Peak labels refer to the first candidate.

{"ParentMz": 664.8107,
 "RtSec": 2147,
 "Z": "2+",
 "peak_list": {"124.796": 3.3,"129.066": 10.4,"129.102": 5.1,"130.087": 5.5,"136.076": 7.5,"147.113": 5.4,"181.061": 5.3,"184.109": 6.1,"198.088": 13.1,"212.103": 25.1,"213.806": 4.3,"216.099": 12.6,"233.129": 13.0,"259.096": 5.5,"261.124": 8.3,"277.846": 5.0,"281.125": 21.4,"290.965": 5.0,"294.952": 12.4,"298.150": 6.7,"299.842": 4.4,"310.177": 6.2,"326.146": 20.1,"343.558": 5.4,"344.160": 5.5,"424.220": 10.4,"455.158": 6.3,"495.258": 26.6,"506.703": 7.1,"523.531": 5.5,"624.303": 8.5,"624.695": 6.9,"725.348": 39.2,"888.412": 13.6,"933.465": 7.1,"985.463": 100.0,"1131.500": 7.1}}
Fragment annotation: y1 +K (147.113), y2 +Y (310.177), y3 +N (424.220), y4 +A (495.258), y5 +E (624.303), y6 +T (725.348), y7 +Y (888.412), y8 +P (985.463), b2 +GA (129.066), b4 +TN (344.160), y1-18 (129.102), y1-17 (130.087), b3-18 (212.103), b4-18 (326.146), internal TN-18 (198.088), internal TN (216.099), internal PY-28 (233.129), internal PY (261.124), immonium Y (136.076)
Best match: GATNPYTEANYK, 0.99
Modifications: none; Precursor mass error: +1.8 ppm; Intensity explained: 73%; Protein: Basic helix-loop-helix ARNT-like protein 1 (BMAL1, O00327); Protein positions: 127-138; Measured neutral mass: 1327.607 Da

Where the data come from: Taxonomy: Homo sapiens. Digest: trypsin. Method used for fragmentation: HCD.